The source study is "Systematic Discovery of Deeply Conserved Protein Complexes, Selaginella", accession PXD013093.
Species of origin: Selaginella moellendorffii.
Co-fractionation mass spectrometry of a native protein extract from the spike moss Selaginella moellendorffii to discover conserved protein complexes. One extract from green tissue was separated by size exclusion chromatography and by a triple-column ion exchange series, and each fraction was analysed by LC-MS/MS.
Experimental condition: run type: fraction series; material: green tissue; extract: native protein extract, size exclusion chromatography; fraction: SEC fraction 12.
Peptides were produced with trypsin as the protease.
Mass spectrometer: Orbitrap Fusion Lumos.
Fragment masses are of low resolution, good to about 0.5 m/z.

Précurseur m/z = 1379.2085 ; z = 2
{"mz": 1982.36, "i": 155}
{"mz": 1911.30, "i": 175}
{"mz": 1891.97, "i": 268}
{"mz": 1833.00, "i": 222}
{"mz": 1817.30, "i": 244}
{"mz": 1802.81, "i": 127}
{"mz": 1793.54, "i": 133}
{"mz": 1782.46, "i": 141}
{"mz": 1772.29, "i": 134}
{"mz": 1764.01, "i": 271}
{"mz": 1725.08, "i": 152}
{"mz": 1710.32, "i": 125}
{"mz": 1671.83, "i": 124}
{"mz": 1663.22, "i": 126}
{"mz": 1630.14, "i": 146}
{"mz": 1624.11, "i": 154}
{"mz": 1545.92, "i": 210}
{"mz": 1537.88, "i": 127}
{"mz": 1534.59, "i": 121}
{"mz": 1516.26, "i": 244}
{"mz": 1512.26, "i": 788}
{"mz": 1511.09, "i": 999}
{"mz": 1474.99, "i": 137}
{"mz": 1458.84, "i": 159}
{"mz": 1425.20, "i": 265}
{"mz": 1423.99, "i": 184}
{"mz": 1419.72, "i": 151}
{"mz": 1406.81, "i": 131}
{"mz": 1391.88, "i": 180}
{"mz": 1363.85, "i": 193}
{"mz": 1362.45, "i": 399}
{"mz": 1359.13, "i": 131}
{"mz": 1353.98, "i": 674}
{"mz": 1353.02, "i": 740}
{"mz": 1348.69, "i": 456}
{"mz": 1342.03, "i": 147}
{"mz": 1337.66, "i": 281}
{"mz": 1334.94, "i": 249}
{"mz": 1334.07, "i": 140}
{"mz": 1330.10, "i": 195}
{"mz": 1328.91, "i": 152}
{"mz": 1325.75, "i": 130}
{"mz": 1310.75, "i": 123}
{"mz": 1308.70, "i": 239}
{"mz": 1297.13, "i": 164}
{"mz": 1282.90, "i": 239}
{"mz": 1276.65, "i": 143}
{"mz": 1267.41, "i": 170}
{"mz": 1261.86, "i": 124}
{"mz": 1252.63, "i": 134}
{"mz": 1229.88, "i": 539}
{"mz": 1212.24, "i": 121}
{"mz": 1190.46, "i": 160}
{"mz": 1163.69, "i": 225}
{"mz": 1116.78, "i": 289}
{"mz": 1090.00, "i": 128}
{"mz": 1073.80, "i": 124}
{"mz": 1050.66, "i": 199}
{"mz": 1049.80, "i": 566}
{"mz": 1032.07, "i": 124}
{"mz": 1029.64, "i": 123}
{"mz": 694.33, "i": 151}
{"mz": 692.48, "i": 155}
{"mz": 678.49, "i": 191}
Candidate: ASELIYVAEGTISAGFVDTNNVLFAR
Assignment confidence: very likely, 90%
Molecular formula: C124H193N31O40
Calculated mass: 2756.4021 Da
Mass error: +0.1 ppm
Explained intensity: 38%
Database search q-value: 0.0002
Source protein: Germin-like protein (SELMODRAFT_272356, D8TF57)
Location: 111-136
Species: Selaginella moellendorffii
Neutral mass: 2756.402 Da
Residues the ladder does not order: A1-V7, E9-G10, G15-V17, D18-R26
Annotation: y9 at 1049.80; y9 iso1 at 1050.66; b11-H2O at 1116.78; b12-H2O at 1229.88; y12 at 1353.02; y12 iso1 at 1353.98; y13 at 1423.99; y14 at 1511.09; y14 iso1 at 1512.26; y15 at 1624.11; y16 at 1725.08; y18 at 1911.30; y19 at 1982.36